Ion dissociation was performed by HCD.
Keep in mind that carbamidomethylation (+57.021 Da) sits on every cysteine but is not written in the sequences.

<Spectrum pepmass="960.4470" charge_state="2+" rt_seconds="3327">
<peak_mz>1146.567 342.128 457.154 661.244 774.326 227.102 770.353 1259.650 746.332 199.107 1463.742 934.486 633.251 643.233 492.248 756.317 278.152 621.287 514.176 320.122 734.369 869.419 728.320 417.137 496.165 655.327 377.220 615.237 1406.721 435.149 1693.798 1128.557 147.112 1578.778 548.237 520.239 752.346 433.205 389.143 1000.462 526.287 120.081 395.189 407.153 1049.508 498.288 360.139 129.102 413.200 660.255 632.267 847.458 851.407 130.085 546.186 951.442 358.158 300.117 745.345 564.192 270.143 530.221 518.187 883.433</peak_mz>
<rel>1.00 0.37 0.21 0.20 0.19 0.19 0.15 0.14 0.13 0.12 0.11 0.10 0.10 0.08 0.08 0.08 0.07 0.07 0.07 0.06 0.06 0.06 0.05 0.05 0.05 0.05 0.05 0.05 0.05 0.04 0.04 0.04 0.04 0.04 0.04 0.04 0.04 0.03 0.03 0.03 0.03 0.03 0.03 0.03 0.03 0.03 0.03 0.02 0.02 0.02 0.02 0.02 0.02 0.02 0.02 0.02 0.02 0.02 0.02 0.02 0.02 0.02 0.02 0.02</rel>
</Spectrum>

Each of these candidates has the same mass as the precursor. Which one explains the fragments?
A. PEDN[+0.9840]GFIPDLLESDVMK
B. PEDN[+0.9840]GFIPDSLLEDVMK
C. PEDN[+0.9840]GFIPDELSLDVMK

Answer B: PEDN[+0.9840]GFIPDSLLEDVMK. b and y ions that find a matching peak: 18 for A, 21 for B and 18 for C.

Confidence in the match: almost certain, 99%
Labelled peaks: {"imm. F": 120.081, "y1-18": 129.102, "y1-17": 130.085, "y1": 147.112, "a2": 199.107, "b2": 227.102, "y2": 278.152, "internal-PDS": 300.117, "internal-N[+0.9840]GF": 320.122, "b3": 342.128, "internal-LED": 358.158, "y3": 377.220, "internal-IPDS": 413.200, "internal-N[+0.9840]GFI": 433.205, "internal-DN[+0.9840]GF": 435.149, "b4": 457.154, "y4": 492.248, "b5-18": 496.165, "b5": 514.176, "internal-PDSLL": 526.287, "y5": 621.287, "a6": 633.251, "b6-18": 643.233, "internal-PDSLLE": 655.327, "b6": 661.244, "y6": 734.369, "a7": 746.332, "b7-18": 756.317, "b7": 774.326, "y7": 847.458, "y8": 934.486, "prec-18(2+)": 951.442, "y9": 1049.508, "y10-18": 1128.557, "y10": 1146.567, "y11": 1259.650, "y12": 1406.721, "y13": 1463.742, "y14": 1578.778, "y15": 1693.798}